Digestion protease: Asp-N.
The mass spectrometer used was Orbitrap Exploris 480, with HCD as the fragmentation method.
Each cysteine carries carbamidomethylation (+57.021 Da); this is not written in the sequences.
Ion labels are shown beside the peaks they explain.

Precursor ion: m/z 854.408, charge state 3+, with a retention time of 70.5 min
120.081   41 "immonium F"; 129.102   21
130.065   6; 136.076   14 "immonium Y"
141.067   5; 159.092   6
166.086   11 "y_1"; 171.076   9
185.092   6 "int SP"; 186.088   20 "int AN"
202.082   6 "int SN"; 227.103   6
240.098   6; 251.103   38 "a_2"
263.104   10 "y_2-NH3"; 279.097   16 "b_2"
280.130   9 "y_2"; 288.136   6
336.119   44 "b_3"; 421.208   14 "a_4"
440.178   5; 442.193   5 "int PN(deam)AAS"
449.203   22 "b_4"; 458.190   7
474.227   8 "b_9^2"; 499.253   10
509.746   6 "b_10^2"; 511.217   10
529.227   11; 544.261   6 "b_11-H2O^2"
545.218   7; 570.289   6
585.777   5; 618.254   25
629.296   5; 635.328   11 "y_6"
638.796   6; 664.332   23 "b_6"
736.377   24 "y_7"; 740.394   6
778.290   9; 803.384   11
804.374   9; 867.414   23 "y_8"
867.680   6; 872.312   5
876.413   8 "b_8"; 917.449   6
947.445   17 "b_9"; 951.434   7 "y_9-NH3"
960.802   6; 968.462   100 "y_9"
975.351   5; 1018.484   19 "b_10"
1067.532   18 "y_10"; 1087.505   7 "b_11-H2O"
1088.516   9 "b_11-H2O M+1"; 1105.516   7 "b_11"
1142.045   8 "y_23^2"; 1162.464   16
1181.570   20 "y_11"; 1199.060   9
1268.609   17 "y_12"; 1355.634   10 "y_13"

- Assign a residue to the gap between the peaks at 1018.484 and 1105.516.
  Gap of 87.032 observed, consistent with residue mass 87.032 for serine (S).

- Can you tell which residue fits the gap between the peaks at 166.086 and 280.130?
  The spacing comes out at 114.044. That corresponds to asparagine (N), residue mass 114.043.

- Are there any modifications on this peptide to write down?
  The answer is yes: deamidation on N8.

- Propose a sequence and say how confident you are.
  DYGIKSPN(deam)AASTSSNVTMTRGAANF
Assignment confidence: 85%
Other candidates: none close

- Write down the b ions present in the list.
  b2, b3, b4, b6, b8, b9, b10 and b11.